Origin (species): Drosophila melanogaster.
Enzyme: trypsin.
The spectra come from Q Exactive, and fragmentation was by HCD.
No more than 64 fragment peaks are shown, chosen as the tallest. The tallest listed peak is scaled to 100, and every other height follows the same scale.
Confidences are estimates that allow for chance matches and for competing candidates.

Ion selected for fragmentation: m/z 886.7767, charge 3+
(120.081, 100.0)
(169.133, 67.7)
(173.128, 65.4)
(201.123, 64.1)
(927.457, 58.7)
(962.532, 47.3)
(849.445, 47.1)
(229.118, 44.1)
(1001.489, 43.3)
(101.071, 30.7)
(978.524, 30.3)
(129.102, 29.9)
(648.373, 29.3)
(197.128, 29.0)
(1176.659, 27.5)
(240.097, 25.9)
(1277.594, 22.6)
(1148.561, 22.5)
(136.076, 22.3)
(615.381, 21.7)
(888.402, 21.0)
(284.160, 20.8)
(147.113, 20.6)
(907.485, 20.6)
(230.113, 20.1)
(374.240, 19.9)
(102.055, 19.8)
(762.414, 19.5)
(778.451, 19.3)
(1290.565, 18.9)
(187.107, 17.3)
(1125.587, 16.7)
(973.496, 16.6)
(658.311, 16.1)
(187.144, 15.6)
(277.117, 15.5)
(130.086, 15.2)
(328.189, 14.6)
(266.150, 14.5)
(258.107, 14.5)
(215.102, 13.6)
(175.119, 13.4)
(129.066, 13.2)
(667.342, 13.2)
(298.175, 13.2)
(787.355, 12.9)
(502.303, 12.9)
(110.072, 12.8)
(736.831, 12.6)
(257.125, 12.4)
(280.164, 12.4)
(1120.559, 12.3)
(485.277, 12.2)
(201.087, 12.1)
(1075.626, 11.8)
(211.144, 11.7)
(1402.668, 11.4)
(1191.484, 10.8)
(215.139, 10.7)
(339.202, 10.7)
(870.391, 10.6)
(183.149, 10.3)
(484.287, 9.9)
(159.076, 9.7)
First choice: TLRDGDETLFEQQFAEYLQNLK, probability 99%
PTMs: none; Formula: C118H180N30O40; Mass error: +4.1 ppm; Explained intensity: 43%; Backbone bonds with an ion: 15 of 21; Species: Drosophila melanogaster; Precursor neutral mass: 2657.308 Da; Residues whose order the peaks leave open: T1-L2, R3-D6, N20-L21
Ion assignments:
* 101.071 = Q immonium
* 102.055 = E immonium
* 120.081 = F immonium
* 129.102 = y1-H2O
* 130.086 = y1-NH3
* 136.076 = Y immonium
* 147.113 = y1
* 187.144 = a2
* 197.128 = b2-H2O
* 215.139 = b2
* 374.240 = y3
* 484.287 = y4-H2O
* 485.277 = y4-NH3
* 502.303 = y4
* 615.381 = y5
* 658.311 = b6
* 778.451 = y6
* 787.355 = b7
* 870.391 = b8-H2O
* 888.402 = b8
* 907.485 = y7
* 973.496 = a9
* 978.524 = y8
* 1001.489 = b9
* 1120.559 = a10
* 1125.587 = y9
* 1148.561 = b10
* 1277.594 = b11